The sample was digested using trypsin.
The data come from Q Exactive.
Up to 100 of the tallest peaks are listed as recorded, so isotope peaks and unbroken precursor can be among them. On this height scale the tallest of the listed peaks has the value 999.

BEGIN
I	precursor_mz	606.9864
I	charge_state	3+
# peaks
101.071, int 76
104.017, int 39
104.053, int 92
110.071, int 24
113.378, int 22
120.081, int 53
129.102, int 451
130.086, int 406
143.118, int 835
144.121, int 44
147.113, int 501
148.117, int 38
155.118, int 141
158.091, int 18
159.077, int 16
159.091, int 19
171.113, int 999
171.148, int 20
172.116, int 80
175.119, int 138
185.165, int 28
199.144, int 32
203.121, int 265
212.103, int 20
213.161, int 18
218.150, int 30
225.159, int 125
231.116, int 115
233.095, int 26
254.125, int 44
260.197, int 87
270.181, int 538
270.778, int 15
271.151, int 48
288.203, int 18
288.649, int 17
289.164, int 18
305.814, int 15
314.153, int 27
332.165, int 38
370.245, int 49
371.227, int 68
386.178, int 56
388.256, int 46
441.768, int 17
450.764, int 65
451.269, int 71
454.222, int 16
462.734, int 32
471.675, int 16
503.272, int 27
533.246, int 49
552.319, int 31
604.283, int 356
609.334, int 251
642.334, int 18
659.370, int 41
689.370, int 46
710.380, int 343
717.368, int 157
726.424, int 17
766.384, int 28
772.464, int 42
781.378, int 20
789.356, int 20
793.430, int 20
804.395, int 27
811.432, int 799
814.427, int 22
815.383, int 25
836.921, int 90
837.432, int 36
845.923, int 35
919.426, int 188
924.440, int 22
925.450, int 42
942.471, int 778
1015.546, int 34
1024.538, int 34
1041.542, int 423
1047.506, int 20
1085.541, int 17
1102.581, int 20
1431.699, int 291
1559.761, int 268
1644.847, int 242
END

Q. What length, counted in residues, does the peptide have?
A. Residue count: 15.

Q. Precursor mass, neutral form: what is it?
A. Result 1817.937 Da; calc: (m/z − 1.00728) × 3.

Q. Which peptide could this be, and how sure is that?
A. NRDFALSDQIRDQLK (0.99)

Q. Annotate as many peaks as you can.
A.
147.113  y1
129.102  y1-H2O
130.086  y1-NH3
604.283  b5
1431.699  b12
1559.761  b13
919.426  b8
717.368  b6
836.921  b14++
260.197  y2
101.071  imm Q
451.269  y7++ 13C
371.227  y3-NH3
450.764  y7++
386.178  b3
120.081  imm F
533.246  b4
370.245  y3-H2O
271.151  b2
388.256  y3
689.370  a6
254.125  b2-NH3
772.464  y6
148.117  y1 13C
1015.546  y8
766.384  y13-NH3++
804.395  b7
1102.581  y9
1085.541  y9-NH3

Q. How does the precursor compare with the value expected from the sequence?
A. Expected m/z 606.9867; deviation -0.6 ppm.

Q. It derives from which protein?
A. Cysteine--tRNA ligase (cysS, Q06752), residues 433 to 447.